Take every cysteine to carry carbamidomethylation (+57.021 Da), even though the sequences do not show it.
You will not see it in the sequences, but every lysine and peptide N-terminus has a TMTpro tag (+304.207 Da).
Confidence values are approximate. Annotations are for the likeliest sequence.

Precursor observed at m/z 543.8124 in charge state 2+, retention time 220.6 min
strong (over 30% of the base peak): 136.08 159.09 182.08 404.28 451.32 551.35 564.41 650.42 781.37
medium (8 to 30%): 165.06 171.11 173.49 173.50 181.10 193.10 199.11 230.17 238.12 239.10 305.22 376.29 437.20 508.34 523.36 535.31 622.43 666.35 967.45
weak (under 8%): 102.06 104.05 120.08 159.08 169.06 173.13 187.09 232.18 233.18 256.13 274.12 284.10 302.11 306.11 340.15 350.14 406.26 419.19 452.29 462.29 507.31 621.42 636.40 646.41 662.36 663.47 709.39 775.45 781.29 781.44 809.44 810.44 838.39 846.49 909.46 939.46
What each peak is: 182.08 -> y1 +Y, 239.10 -> y2 +G, 340.15 -> y3 +T, 437.20 -> y4 +P, 404.28 -> b1 +V, 551.35 -> b2 +F, 650.42 -> b3 +V, 419.19 -> y4-H2O, 376.29 -> a1, 523.36 -> a2, 622.43 -> a3, 159.08 -> int TG, 171.11 -> int PT-CO, 181.10 -> int PT-H2O, 199.11 -> int PT, 238.12 -> int PTG-H2O, 256.13 -> int PTG, 120.08 -> imm F, 136.08 -> imm Y, 305.22 -> intact tag
Peptide: VFVPTGY (confidence 0.99)
Molecular formula: C47[13C]7H80N8[15N]2O13
Cleavages seen: 6 of 6
Protein: Epoxide hydrolase 1 (Ephx1, Q9D379)
Protein positions: 392-398
Precursor neutral mass: 1085.610 Da
Specificity: one end was not made by the enzyme

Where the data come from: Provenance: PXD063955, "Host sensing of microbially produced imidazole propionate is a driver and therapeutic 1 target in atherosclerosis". The sample originates from Mus musculus. Protease used: trypsin. The instrument in this experiment was Orbitrap Fusion; ions were fragmented by HCD.